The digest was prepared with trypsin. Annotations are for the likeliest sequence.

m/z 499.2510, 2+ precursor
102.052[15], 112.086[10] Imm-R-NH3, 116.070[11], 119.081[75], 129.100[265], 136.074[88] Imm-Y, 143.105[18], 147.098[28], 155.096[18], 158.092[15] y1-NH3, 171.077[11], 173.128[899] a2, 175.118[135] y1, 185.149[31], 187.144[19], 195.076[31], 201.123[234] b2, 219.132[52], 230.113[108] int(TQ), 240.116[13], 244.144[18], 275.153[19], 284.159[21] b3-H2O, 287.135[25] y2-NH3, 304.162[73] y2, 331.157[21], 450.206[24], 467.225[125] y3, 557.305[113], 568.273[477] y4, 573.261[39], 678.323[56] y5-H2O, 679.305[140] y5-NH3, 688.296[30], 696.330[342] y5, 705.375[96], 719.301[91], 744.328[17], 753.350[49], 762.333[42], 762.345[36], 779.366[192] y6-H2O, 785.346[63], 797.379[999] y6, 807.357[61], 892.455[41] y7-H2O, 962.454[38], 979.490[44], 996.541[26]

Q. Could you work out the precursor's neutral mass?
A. Mass (neutral) 996.487 Da, computed as (m/z − 1.00728) × 2.

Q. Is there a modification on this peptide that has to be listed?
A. None to report.

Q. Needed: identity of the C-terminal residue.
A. R, arginine.

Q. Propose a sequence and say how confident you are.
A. SLTQTYER (confident, 99%)

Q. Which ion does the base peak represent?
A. That's y6 at m/z 797.379, in other words the last 6 residues (TQTYER), charge 1+.

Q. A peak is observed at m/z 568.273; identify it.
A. The ion at m/z 568.273 is y4, corresponding to the last 4 residues (TYER), charge 1+.

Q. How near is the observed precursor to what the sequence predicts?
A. Error in ppm: -0.2 (calculated m/z 499.2511).